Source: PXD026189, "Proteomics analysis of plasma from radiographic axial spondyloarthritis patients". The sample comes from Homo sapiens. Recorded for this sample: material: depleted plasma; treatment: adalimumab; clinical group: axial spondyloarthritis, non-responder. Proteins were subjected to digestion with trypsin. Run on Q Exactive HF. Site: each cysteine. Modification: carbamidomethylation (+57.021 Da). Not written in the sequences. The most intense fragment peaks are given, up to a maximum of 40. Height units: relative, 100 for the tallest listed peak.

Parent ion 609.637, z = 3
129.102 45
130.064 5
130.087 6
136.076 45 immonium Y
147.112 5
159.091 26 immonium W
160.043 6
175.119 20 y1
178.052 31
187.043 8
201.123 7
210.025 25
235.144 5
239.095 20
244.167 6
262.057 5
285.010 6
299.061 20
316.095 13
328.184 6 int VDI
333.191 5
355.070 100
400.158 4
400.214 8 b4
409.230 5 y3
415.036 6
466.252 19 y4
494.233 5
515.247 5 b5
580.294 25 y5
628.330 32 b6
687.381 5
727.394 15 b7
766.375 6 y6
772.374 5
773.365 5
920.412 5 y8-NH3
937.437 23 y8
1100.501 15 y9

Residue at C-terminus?
Arginine (R)

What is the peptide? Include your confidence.
DGKVDIVYGNWNGPHR, 0.99

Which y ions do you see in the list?
y1, y3, y4, y5, y6, y8 and y9.